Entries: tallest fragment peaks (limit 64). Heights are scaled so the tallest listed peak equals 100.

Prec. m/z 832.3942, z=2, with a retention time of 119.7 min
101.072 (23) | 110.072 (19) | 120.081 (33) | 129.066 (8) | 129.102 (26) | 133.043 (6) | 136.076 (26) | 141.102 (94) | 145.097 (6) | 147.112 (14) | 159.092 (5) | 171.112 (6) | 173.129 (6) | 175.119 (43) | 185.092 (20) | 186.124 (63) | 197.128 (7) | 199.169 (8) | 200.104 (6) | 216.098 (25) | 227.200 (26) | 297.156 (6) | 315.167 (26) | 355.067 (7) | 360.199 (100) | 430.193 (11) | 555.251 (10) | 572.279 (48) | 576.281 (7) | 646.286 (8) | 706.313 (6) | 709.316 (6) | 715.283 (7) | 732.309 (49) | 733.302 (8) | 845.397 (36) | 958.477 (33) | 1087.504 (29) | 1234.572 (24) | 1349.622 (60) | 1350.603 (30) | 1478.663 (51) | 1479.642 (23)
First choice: [+57.0215]-KEDFELLC[+57.0215]PDGQR - 0.85; else another sequence or form - 0.15
PTMs: carbamidomethylation on the N-terminus and carbamidomethylation on C8
Elemental formula: C70H110N20O25S
Mass error: +4.0 ppm
Explained intensity: 57%
Precursor neutral mass: 1662.774 Da
Order taken from the database: F4-E5, P9-D10, G11-Q12
Assigned peaks: 360.20 -> y3, 186.12 -> b1, 1349.62 -> y11, 1478.66 -> y12, 732.31 -> y6, 572.28 -> y5, 175.12 -> y1, 845.40 -> y7, 120.08 -> imm(F), 958.48 -> y8, 315.17 -> b2, 101.07 -> imm(Q), 430.19 -> b3, 555.25 -> y5-NH3, 715.28 -> y6-NH3, 133.04 -> imm(C(cam)), 297.16 -> b2-H2O

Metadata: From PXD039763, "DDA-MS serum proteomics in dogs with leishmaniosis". The sample was sourced from Canis lupus familiaris. Conditions of this sample: material: serum; extract: SCX elution 100 mM NH4HCO3. Digestion protease: trypsin. Recorded on Q Exactive.